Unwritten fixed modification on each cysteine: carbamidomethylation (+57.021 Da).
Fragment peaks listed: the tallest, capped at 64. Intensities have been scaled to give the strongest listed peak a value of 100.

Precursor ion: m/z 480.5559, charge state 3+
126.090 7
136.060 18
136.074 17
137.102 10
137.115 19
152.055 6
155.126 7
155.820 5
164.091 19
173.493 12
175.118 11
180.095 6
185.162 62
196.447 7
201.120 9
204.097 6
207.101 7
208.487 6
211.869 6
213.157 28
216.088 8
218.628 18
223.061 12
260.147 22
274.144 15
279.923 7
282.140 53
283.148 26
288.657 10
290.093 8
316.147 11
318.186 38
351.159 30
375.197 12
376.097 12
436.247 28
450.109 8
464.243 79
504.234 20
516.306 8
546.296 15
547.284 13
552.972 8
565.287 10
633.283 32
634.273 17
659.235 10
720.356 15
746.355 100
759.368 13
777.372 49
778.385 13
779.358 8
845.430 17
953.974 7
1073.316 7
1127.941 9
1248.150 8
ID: R[Label:13C(6)15N(4)]DS[Phospho]LTGSSDLYK[Label:13C(6)15N(2)] - 98%
Modifications: a heavy SILAC label on R1, phosphorylation on S3 and a heavy SILAC label on K12
Formula: C44[13C]12H93N10[15N]6O25P
Monoisotopic mass: 1438.6460 Da
Matched intensity: 39%
Source protein: Pumilio homolog 1 (PUM1, Q14671)
Protein positions: 707-718
Precursor neutral mass: 1438.646 Da
Fragment ions: imm. Y (136.074) | y1-H2O (137.115) | y1 (155.126) | b2 (282.140) | b5-H3PO4^2 (283.148) | int. SSD (290.093) | int. SDL (316.147) | y2 (318.186) | b3-H3PO4 (351.159) | b4-H3PO4 (464.243) | y4 (546.296) | b5-H3PO4 (565.287) | y6 (720.356) | y7-H2O (759.368) | y7 (777.372) | y7 13C (778.385)

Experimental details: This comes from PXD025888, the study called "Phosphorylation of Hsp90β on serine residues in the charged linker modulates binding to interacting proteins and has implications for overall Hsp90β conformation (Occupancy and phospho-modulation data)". Origin (species): Homo sapiens. Mass spectrometer: Orbitrap Fusion.